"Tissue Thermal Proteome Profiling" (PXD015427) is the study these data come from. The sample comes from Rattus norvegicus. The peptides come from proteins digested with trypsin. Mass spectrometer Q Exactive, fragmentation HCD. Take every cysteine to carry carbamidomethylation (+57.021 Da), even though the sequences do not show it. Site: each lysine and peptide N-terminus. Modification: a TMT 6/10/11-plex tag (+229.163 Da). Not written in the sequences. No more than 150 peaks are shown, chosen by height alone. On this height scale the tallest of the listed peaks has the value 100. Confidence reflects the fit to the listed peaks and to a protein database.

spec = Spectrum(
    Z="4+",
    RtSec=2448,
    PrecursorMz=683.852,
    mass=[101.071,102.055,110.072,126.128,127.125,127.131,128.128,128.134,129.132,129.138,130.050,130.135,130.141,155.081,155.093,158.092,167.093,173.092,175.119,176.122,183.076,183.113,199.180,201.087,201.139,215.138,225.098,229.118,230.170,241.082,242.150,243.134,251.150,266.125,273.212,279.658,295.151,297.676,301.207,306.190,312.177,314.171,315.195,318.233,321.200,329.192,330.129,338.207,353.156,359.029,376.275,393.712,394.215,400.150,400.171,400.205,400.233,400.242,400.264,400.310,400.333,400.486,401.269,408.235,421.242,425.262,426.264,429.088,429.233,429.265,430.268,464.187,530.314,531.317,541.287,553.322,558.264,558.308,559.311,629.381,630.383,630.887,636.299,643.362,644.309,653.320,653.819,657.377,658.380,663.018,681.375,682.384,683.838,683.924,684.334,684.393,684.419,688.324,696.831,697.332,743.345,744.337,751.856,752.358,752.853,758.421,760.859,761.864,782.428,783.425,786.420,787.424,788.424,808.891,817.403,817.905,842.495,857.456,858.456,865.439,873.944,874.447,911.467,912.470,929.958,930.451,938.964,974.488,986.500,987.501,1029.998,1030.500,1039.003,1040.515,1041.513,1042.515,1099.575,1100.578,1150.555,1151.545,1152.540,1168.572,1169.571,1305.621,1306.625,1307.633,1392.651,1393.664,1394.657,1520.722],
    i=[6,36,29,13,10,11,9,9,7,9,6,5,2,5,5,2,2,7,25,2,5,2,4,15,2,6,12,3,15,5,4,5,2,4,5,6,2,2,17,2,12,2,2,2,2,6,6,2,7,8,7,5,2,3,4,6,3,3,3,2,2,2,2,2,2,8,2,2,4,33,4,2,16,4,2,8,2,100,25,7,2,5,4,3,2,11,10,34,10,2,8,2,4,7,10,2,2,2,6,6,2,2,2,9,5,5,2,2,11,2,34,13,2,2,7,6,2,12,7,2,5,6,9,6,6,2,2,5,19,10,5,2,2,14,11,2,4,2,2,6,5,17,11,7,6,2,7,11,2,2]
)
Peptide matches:
* AQEVEAELLQSHQEETQQLHR: 0.99
Cleavages seen: 20 of 20
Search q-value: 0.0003
Organism: Rattus norvegicus
Order taken from the database: none
What each peak is:
m/z 101.071: imm Q
m/z 102.055: imm E
m/z 110.072: imm H
m/z 126.128: reporter
m/z 127.125: reporter
m/z 127.131: reporter
m/z 128.128: reporter
m/z 128.134: reporter
m/z 129.132: reporter
m/z 129.138: reporter
m/z 130.135: reporter
m/z 130.141: reporter
m/z 158.092: y(1)-NH3
m/z 173.092: internal EA-CO
m/z 175.119: y(1)
m/z 176.122: y(1) M+1
m/z 183.076: internal EA-H2O
m/z 201.087: internal EA
m/z 215.138: internal EL-CO
m/z 225.098: internal SH
m/z 229.118: internal EV
m/z 230.170: whole tag
m/z 242.150: internal LQ
m/z 243.134: internal EL
m/z 251.150: internal LH
m/z 266.125: internal HQ
m/z 273.212: a(1)
m/z 295.151: y(2)-NH3
m/z 301.207: b(1)
m/z 312.177: y(2)
m/z 314.171: internal AEL
m/z 330.129: internal EAE
m/z 353.156: internal QSH
m/z 408.235: y(3)-NH3
m/z 425.262: y(3)
m/z 426.264: y(3) M+1
m/z 429.265: b(2)
m/z 430.268: b(2) M+1
m/z 530.314: a(3)
m/z 531.317: a(3) M+1
m/z 541.287: b(3)-NH3
m/z 553.322: y(4)
m/z 558.308: b(3)
m/z 559.311: b(3) M+1
m/z 629.381: a(4)
m/z 630.383: a(4) M+1
m/z 644.309: y(10)-H2O++
m/z 653.320: y(10)++
m/z 653.819: y(10)++ M+1
m/z 657.377: b(4)
m/z 658.380: b(4) M+1
m/z 681.375: y(5)
m/z 682.384: y(5) M+1
m/z 688.324: y(11)-NH3++
m/z 696.831: y(11)++
m/z 697.332: y(11)++ M+1
m/z 751.856: y(12)-H2O++
m/z 752.358: y(12)-NH3++
m/z 752.853: y(12)-NH3++ M+1
m/z 758.421: a(5)
m/z 760.859: y(12)++
m/z 782.428: y(6)
m/z 783.425: y(6) M+1
m/z 786.420: b(5)
m/z 787.424: b(5) M+1
m/z 788.424: b(5) M+2
m/z 808.891: y(13)-NH3++
m/z 817.403: y(13)++
m/z 817.905: y(13)++ M+1
m/z 857.456: b(6)
m/z 858.456: b(6) M+1
m/z 865.439: y(14)-NH3++
m/z 873.944: y(14)++
m/z 874.447: y(14)++ M+1
m/z 911.467: y(7)
m/z 912.470: y(7) M+1
m/z 929.958: y(15)-NH3++
m/z 986.500: b(7)
m/z 987.501: b(7) M+1
m/z 1029.998: y(17)-NH3++
m/z 1030.500: y(17)-NH3++ M+1
m/z 1040.515: y(8)
m/z 1041.513: y(8) M+1
m/z 1042.515: y(8) M+2
m/z 1099.575: b(8)
m/z 1100.578: b(8) M+1
m/z 1150.555: y(9)-H2O
m/z 1151.545: y(9)-NH3
m/z 1152.540: y(9)-NH3 M+1
m/z 1168.572: y(9)
m/z 1169.571: y(9) M+1
m/z 1305.621: y(10)
m/z 1306.625: y(10) M+1
m/z 1307.633: y(10) M+2
m/z 1392.651: y(11)
m/z 1393.664: y(11) M+1
m/z 1394.657: y(11) M+2
m/z 1520.722: y(12)